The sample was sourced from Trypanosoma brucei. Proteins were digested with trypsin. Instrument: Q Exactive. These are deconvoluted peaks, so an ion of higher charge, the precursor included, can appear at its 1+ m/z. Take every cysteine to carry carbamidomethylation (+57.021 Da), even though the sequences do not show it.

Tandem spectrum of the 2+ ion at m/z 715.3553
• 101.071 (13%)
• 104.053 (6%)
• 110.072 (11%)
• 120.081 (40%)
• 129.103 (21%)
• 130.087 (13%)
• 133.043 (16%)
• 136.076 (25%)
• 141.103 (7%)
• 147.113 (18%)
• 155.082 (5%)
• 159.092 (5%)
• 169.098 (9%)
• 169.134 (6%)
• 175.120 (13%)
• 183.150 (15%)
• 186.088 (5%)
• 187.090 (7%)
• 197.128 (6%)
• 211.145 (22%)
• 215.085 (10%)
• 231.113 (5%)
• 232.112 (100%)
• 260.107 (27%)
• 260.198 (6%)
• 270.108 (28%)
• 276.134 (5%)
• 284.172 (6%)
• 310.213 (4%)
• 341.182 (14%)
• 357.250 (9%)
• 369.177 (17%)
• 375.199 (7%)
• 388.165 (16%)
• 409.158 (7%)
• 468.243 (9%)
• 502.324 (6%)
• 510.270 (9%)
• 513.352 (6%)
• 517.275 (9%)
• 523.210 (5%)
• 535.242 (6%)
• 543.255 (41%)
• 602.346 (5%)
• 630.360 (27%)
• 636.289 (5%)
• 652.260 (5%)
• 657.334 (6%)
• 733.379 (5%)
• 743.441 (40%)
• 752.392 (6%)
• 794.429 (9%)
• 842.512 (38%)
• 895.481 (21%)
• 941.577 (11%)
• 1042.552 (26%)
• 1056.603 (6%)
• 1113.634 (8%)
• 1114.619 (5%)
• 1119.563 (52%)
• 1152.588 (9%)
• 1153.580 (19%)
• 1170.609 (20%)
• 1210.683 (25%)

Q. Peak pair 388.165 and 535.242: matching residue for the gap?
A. The gap comes to 147.077. The residue that fits is phenylalanine (F), residue mass 147.068.

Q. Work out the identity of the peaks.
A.
147.113 → y1
260.198 → y2
502.324 → y4
794.429 → y6
895.481 → y7
1042.552 → y8
1170.609 → y9
260.107 → b2
388.165 → b3
535.242 → b4
636.289 → b5
129.103 → y1-18
130.087 → y1-17
1152.588 → y9-18
1153.580 → y9-17
133.043 → a1
232.112 → a2
101.071 → imm. Q
120.081 → imm. F
136.076 → imm. Y

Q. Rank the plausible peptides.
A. {"CVQFTYEELIK": "very strong, 99%"}

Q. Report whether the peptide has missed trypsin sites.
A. The peptide contains none.

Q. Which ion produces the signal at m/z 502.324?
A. Assignment for m/z 502.324: y4, i.e. the last 4 residues (ELIK), charge 1+.

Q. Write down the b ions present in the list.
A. b2, b3, b4 and b5.

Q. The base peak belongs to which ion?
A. m/z 232.112 is a2: the first 2 residues (CV), charge 1+, minus CO.